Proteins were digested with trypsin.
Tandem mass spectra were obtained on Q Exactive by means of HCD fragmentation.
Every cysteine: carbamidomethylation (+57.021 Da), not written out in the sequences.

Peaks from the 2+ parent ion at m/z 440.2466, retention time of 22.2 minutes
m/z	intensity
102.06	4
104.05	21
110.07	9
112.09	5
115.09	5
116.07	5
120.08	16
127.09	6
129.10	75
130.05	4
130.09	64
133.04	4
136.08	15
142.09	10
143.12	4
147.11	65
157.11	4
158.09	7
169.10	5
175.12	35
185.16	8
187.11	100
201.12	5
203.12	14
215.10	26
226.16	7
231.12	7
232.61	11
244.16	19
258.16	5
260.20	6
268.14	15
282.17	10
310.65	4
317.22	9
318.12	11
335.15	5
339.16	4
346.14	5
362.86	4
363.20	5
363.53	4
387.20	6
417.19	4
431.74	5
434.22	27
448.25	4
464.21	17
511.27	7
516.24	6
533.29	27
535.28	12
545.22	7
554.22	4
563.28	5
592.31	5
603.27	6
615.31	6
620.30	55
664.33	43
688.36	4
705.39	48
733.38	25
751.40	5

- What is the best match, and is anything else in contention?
  RFCVGLK (confidence 98%)

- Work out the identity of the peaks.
  - 129.10: y1-H2O
- 147.11: y1
- 130.09: y1-NH3
- 620.30: b5
- 705.39: a6
- 733.38: b6
- 464.21: b3
- 120.08: imm F
- 535.28: a4
- 317.22: y3
- 603.27: b5-NH3
- 260.20: y2
- 431.74: precursor-NH3(2+)
- 112.09: imm R-NH3
- 592.31: a5
- 563.28: b4
- 133.04: imm C(cam)
- 310.65: b5(2+)
Apparently also in the isolation window: DVMVVCR [z=2] - y1 175.12, b2 215.10, y2 335.15, b3 346.14, y3 434.22, y4 533.29, y5 664.33